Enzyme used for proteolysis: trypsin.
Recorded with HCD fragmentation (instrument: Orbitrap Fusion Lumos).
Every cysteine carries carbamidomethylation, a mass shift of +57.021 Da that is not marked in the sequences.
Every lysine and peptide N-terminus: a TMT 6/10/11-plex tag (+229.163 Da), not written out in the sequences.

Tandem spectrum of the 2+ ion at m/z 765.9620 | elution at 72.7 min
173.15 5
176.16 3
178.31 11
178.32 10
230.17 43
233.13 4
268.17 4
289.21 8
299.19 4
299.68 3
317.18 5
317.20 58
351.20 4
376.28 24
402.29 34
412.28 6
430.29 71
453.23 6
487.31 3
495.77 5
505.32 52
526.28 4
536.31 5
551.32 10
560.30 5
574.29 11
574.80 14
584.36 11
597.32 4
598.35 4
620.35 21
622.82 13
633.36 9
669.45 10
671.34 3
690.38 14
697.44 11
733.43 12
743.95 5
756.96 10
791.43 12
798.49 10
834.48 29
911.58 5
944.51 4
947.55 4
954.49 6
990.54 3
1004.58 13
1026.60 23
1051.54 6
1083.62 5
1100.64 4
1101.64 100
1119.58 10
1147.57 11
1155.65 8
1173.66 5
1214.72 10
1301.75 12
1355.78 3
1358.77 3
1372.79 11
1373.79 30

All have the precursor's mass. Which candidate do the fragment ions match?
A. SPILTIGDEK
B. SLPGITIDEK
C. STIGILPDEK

(B)
Number of matched b and y ions: 9 for A, 17 for B and 8 for C.

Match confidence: 0.99
Peaks accounted for: 230.17 = whole tag, 268.17 = int(LPG), 289.21 = a1, 317.20 = b1, 376.28 = y1, 402.29 = a2, 412.28 = b2-H2O, 430.29 = b2, 487.31 = y2-H2O, 505.32 = y2, 551.32 = y8²⁺, 584.36 = b4, 597.32 = int(PGITID), 620.35 = y3, 669.45 = a5, 697.44 = b5, 733.43 = y4, 756.96 = precursor-H2O²⁺, 798.49 = b6, 834.48 = y5, 911.58 = b7, 1004.58 = y7, 1026.60 = b8, 1083.62 = y8-H2O, 1101.64 = y8, 1155.65 = b9, 1214.72 = y9